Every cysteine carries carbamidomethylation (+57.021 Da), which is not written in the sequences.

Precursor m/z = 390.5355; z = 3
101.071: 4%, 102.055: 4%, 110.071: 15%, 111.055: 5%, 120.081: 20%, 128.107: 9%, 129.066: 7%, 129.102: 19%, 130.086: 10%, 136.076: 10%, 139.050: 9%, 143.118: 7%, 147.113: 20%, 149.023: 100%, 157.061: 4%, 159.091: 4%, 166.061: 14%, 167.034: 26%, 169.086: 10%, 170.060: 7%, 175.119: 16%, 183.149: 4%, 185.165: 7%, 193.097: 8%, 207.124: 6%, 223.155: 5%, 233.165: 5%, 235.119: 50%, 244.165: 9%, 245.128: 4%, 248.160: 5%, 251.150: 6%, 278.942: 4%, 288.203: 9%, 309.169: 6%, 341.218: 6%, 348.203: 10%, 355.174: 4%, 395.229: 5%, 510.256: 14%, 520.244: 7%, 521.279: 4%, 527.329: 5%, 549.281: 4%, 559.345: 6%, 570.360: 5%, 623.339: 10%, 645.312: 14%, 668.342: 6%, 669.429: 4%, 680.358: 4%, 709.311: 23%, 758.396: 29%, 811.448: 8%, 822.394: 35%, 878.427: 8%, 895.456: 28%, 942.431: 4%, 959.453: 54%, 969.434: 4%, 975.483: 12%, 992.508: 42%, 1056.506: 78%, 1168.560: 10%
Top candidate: IPHICNM[Oxidation]LR [99%]
Modified residues: oxidation on M7
Chemical formula: C49H84N16O13S2
Monoisotopic mass: 1168.5845 Da
Precursor mass error: +0.1 ppm
Matched intensity: 42%
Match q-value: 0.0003
Stretches of unproven order: N6-M7
Ions assigned:
ion	m/z
imm H	110.071
y1	175.119
a2	183.149
y2	288.203
b3	348.203
y8-NH3^2	520.244
y4	549.281
y5-CH4SO	645.312
y5	709.311
y6-CH4SO	758.396
y6	822.394
y7-CH4SO	895.456
y7-NH3	942.431
y7	959.453
y8-CH4SO	992.508
y8	1056.506

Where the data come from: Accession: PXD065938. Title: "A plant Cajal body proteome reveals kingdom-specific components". Species: Nicotiana benthamiana. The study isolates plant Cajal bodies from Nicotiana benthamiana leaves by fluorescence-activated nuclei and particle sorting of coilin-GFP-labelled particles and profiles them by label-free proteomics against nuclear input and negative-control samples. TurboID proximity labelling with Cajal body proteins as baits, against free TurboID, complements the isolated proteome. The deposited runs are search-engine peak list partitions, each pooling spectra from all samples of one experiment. Digestion protease: trypsin. These are deconvoluted peaks, so an ion of higher charge, the precursor included, can appear at its 1+ m/z.